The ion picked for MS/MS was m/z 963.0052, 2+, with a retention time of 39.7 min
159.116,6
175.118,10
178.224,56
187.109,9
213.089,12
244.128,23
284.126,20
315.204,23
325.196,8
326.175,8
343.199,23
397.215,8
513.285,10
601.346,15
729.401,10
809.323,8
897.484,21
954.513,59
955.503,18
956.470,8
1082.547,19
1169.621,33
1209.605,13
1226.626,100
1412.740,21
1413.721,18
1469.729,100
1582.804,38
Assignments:
m/z 175.118: y1+ +R
m/z 601.346: y5+
m/z 729.401: y6+ +Q
m/z 897.484: y8+ +PA
m/z 954.513: y9+ +G
m/z 1169.621: y11+ +SQ
m/z 1226.626: y12+ +G
m/z 1469.729: y14+ +GW
m/z 1582.804: y15+ +I
m/z 187.109: b2+ +SV
m/z 244.128: b3+ +G
m/z 343.199: b4+ +V
m/z 513.285: y4-NH3+
m/z 1209.605: y12-NH3+
m/z 159.116: a2+
m/z 315.204: a4+
Candidate sequences:
1. SVGVIGWGSQGPAQAQNLR [0.99]
Modifications: none
Chemical formula: C83H133N27O26
Mass error: +2.3 ppm
Backbone bonds with an ion: 11 of 18
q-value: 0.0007
Order taken from the database: S1-V2, G6-W7, S9-Q10, P12-A13, A15-L18

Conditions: The material is from Pyropia haitanensis. Sample conditions: material: thalli; treatment: desiccation to 5% relative water content. The digestion used trypsin. Instrument: Orbitrap Fusion Lumos, HCD.